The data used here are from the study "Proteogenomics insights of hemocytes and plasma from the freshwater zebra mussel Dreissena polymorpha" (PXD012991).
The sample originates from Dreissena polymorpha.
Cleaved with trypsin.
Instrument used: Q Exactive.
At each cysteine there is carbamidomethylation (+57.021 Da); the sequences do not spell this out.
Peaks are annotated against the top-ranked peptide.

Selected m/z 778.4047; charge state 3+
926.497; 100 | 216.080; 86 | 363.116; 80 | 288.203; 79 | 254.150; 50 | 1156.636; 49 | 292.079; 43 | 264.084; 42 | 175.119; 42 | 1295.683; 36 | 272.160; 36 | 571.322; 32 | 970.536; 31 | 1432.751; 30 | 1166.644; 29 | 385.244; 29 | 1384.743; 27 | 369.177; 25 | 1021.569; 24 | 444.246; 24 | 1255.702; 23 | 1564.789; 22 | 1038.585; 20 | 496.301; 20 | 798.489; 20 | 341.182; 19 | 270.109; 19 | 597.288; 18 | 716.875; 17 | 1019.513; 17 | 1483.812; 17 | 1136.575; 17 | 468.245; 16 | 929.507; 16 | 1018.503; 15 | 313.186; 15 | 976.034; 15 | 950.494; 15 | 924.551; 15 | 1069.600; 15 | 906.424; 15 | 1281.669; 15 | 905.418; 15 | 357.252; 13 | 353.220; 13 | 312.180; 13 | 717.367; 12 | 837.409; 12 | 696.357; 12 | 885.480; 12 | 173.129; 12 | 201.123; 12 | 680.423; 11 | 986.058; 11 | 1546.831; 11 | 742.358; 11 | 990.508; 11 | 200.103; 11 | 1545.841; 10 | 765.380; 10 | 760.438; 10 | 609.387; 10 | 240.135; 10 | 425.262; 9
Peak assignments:
175.119  y1
240.135  y4-NH3++
264.084  a2
292.079  b2
312.180  y2
313.186  internal LAQ
353.220  internal PAIA
363.116  b3
425.262  y3
496.301  y4
609.387  y5
680.423  y6
716.875  y12++
760.438  y7-NH3
885.480  y15-NH3++
924.551  y8
929.507  y16++
986.058  y17++
1021.569  y18++
1038.585  y9
1166.644  y10
1295.683  y11
1432.751  y12
1545.841  y13
1546.831  y13 M+1
Interpretation: CMALAQLLHEQNFPAIAIHR (firm, 99%)
Chemical formula: C103H165N31O27S2; Calculated monoisotopic mass: 2332.1933 Da; Precursor error: -0.4 ppm; Matched intensity: 36%; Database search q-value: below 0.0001; Taxon: Dreissena polymorpha